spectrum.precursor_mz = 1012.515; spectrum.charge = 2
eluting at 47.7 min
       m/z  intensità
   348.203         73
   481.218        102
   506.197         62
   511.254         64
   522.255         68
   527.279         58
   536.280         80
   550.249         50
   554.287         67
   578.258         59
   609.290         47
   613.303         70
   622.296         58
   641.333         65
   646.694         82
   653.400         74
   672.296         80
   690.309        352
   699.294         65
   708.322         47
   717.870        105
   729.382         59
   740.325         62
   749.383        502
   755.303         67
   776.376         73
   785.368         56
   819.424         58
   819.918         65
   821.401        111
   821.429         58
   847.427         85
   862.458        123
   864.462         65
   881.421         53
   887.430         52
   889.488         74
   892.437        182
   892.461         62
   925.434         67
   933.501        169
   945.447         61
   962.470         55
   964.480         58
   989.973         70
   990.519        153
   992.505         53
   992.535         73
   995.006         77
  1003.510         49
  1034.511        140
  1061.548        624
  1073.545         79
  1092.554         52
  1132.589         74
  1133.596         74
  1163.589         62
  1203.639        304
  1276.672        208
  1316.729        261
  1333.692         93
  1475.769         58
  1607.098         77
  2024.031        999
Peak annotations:
- 749.38: y(7)
- 862.46: y(8) +I
- 933.50: y(9) +A
- 990.52: y(10) +G
- 1061.55: y(11) +A
- 1132.59: y(12) +A
- 1203.64: y(13) +A
- 1316.73: y(14) +L
- 819.42: y(17)^2 +YSA
- 550.25: b(5)
- 708.32: b(7) +SA
- 821.40: b(8) +L
- 892.44: b(9) +A
- 1034.51: b(11) +AA
- 1475.77: b(16)
- 729.38: y(16)-NH3^2
- 690.31: b(7)-H2O
- 522.26: a(5)
- 1003.51: precursor-H2O^2
- 2024.03: precursor
- 819.92: y(17)^2 isotope
- 1133.60: y(12) isotope
Best candidate: SLGEYSALAAAGAISLSDTAR
How sure: confident, 99%
Modifications: none | Molecular formula: C86H142N24O32 | Monoisotopic mass: 2023.0222 Da | Observed mass: 2023.015 Da | Order not fixed by the main ion series: S1-E4, S6-A7, S15-L16, S17-R21

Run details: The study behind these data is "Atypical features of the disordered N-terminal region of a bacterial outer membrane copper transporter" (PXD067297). Species of origin: Caulobacter vibrioides NA1000. Recorded for this sample: strain: NA1000; medium: PYE. Proteolysis was carried out with trypsin. MS/MS acquired on timsTOF Pro.